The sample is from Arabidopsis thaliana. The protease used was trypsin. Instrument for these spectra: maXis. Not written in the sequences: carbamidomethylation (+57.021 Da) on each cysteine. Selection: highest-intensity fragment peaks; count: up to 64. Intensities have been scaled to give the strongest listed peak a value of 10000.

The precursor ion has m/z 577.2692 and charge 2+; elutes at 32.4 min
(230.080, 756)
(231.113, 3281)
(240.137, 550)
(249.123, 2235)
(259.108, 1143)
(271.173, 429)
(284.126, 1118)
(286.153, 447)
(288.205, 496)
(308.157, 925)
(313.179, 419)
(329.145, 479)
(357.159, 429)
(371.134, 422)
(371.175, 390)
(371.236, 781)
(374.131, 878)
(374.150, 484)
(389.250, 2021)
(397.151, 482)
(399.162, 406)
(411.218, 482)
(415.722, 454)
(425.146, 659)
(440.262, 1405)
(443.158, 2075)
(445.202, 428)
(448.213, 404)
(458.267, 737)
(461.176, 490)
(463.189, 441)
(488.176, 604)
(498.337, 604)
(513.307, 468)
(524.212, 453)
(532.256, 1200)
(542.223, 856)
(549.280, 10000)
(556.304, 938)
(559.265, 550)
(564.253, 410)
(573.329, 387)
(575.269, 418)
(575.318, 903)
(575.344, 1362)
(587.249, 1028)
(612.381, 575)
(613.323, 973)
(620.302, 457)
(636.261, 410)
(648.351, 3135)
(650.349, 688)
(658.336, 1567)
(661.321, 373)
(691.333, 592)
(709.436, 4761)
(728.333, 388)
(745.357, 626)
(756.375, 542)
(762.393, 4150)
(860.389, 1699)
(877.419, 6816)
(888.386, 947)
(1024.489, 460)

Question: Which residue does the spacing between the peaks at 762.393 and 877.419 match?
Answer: With a residue mass of 115.027, aspartate (D) matches the gap of 115.026.

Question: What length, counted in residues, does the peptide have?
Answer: 9 residues in total.

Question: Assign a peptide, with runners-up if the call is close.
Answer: EFDNVCTLR (0.99)

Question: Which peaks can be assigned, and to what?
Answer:
- int DN, 230.08
- a2, 249.12
- b2-H2O, 259.11
- y2-NH3, 271.17
- y2, 288.21
- int DNV, 329.15
- y3-H2O, 371.24
- b3-H2O, 374.13
- int NVC, 374.15
- y3, 389.25
- b4-H2O, 488.18
- y4-NH3, 532.26
- y4, 549.28
- b5-H2O, 587.25
- y5, 648.35
- y6, 762.39
- y7-NH3, 860.39
- y7, 877.42
- y8, 1024.49

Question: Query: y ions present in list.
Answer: y2, y3, y4, y5, y6, y7 and y8.

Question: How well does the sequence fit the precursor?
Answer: The computed m/z is 577.2690; the error is therefore +0.4 ppm.